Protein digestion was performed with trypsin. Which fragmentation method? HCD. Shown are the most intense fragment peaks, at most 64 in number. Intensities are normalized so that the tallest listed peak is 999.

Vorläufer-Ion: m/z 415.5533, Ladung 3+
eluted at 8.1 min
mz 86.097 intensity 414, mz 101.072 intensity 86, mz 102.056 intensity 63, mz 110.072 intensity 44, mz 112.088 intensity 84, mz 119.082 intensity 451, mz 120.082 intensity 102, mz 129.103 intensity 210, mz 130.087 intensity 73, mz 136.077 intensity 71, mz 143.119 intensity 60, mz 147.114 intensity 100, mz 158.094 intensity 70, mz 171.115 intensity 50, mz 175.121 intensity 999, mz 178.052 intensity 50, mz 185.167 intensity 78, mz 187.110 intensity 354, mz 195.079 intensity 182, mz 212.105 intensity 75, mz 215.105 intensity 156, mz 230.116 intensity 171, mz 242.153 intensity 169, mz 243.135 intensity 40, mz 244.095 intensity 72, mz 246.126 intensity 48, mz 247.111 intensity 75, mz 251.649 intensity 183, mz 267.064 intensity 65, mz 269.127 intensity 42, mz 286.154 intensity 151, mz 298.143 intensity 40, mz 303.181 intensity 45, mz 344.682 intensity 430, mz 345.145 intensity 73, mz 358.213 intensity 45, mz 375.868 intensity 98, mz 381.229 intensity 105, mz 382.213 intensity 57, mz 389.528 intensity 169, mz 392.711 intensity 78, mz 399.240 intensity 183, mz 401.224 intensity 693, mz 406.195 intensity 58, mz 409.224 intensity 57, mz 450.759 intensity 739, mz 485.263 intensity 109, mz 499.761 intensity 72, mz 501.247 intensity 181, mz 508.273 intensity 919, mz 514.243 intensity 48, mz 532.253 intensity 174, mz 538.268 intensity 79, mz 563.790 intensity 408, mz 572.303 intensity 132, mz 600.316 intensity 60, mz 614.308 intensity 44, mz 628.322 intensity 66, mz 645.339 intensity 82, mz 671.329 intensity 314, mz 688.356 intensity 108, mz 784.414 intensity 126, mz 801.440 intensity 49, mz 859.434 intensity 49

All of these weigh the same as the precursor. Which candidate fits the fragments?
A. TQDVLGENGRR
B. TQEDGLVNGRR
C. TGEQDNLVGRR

Selected: A, TQDVLGENGRR.

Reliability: confident, 99%
Ions assigned: 86.097 is imm. L/I; 101.072 is imm. Q; 102.056 is imm. E; 112.088 is imm. R-NH3; 143.119 is internal LG-CO; 158.094 is y1-NH3+; 171.115 is internal LG; 175.121 is y1+; 187.110 is internal DV-CO; 212.105 is b2-H2O+; 215.105 is internal DV; 230.116 is b2+; 243.135 is y4-NH3++; 244.095 is internal QD; 251.649 is y4++; 344.682 is y6++; 345.145 is b3+; 392.711 is y7-NH3++; 401.224 is y7++; 450.759 is y8++; 485.263 is y4-NH3+; 499.761 is y9-NH3++; 508.273 is y9++; 563.790 is y10-NH3++; 572.303 is y10++; 614.308 is y5-NH3+; 671.329 is y6-NH3+; 688.356 is y6+; 784.414 is y7-NH3+; 801.440 is y7+